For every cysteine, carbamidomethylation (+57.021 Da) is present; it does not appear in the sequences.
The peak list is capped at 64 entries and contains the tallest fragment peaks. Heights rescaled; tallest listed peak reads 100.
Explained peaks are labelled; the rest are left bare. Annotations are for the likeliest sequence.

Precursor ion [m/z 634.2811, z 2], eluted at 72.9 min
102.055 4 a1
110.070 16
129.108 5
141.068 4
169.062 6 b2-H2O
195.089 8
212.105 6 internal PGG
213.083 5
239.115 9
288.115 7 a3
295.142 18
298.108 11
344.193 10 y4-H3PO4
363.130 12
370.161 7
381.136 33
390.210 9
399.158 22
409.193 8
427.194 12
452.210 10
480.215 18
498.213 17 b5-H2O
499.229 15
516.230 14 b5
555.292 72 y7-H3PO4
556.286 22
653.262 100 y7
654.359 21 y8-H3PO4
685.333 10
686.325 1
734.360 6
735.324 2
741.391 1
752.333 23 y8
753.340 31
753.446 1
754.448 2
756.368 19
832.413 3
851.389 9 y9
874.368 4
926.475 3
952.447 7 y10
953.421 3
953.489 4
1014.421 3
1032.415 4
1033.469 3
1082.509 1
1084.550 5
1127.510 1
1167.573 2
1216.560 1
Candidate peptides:
#1 EGETVVPGGT[Phospho]GGK - highly likely, 90%
Chemical formula: C49H83N14O23P; Calculated monoisotopic mass: 1266.5493 Da; Precursor error: -1.3 ppm; Matched intensity: 46%; Bond coverage: 4 of 12; Neutral mass: 1266.548 Da; Order not shown by the fragments: E1-E3, P7-K13

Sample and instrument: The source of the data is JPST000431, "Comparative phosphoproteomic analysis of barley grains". Conditions of this sample: organism: Hordeum vulgare; material: seed embryo; extract: phosphopeptide enrichment (HAMMOC). Proteins were cut into peptides with trypsin. Acquisition was done on TripleTOF 5600.